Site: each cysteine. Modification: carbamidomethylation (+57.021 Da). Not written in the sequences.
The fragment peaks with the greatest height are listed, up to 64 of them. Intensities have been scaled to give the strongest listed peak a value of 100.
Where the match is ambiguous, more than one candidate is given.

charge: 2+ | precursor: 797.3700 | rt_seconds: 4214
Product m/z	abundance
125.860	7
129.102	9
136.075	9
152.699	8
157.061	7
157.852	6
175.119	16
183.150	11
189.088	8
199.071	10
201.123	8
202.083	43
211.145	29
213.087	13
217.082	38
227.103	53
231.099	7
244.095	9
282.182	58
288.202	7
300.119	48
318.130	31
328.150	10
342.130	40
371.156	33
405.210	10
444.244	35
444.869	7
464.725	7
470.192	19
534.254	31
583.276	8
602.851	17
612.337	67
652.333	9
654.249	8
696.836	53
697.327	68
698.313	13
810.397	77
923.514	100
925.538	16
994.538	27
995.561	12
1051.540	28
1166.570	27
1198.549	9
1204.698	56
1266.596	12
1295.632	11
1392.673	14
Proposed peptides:
#1 SNPEDQILYQ[+0.9840]TER (confidence 0.99)
Modifications: deamidation on Q10
Monoisotopic mass: 1592.7318 Da
Order not fixed by the main ion series: S1-N2, Q6-I7, T11-E12
Marked peaks: [(175.119, "y1"), (405.210, "y3"), (534.254, "y4"), (697.327, "y5"), (810.397, "y6"), (1051.540, "y8"), (1166.570, "y9"), (1295.632, "y10"), (1392.673, "y11"), (696.836, "y11++"), (202.083, "b2"), (654.249, "b6-NH3"), (342.130, "PED internal"), (470.192, "PEDQ internal"), (583.276, "PEDQI internal"), (136.075, "Imm-Y")]

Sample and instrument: The analysed material came from Homo sapiens. Erythroid cells differentiated in culture from cord blood; proteins digested, peptides separated into 4 SCX fractions, label-free LC-MS/MS on Q Exactive. Digestion of the proteins employed trypsin. MS/MS fragmentation: HCD.